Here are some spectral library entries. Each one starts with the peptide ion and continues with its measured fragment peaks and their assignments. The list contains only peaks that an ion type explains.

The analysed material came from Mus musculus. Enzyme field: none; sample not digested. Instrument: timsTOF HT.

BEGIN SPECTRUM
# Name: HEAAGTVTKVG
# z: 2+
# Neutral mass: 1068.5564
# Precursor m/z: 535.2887
m/z (Th)     Relative     Ion
======================================
439.230      182          b9-H2O++
488.765      238          b10-H2O++
497.775      189          b10++
526.278      179          precursor-H2O++
549.241      260          b6-H2O
567.257      137          b6
661.378      142          y7
666.315      162          b7
749.362      115          b8-H2O
767.372      999          b8
803.463      317          y9
895.474      148          b9
932.503      124          y10
END SPECTRUM
Match probability: 0.99

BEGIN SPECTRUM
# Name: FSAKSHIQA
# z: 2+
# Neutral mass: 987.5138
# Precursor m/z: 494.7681
m/z (Th)     Relative     Ion
======================================
207.116      78           a2
225.100      68           internal-SH
421.231      178          y8++
450.241      365          b8++
466.280      105          internal-KSHI
486.250      68           precursor-NH3++
555.291      150          y5
630.340      196          a6
640.321      82           b6-H2O
658.335      999          b6
665.377      125          y6-H2O
683.385      281          y6
743.424      208          a7
754.422      793          y7
771.420      619          b7
824.429      56           y8-NH3
841.449      261          y8
END SPECTRUM
Match probability: 0.99